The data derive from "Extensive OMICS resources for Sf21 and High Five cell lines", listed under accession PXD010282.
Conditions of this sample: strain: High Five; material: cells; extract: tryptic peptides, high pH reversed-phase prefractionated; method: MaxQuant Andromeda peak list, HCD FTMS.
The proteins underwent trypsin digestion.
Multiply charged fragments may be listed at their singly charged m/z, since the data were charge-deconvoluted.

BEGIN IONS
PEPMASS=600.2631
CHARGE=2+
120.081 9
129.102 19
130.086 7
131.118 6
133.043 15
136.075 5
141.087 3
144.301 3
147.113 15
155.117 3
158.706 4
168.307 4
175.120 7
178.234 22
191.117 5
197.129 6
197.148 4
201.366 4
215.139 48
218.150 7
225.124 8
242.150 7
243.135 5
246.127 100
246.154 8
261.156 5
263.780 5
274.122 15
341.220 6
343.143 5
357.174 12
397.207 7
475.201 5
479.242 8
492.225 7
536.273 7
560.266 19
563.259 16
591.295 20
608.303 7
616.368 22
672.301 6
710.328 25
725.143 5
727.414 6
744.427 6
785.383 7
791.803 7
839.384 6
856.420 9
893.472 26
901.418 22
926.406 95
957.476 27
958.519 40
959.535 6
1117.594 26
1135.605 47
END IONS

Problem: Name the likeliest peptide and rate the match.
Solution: C[Carbamidomethyl]LSEFAC[Carbamidomethyl]NAK 99%

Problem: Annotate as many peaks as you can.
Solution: 246.127 (a2) | 926.406 (y8) | 710.328 (y6) | 129.102 (y1-H2O) | 563.259 (y5) | 274.122 (b2) | 133.043 (a1) | 147.113 (y1) | 120.081 (imm F) | 130.086 (y1-NH3) | 218.150 (y2) | 492.225 (y4) | 839.384 (y7) | 475.201 (y4-NH3) | 343.143 (b3-H2O)

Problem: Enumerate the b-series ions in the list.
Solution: b2.

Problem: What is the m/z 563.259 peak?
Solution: Ion: y5. m/z: 563.259. Corresponds to the last 5 residues (ACNAK), charge 1+.

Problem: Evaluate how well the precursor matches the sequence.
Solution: Taking 600.2628 as the calculated m/z, the error equals +0.5 ppm.

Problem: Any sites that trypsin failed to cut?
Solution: No missed sites.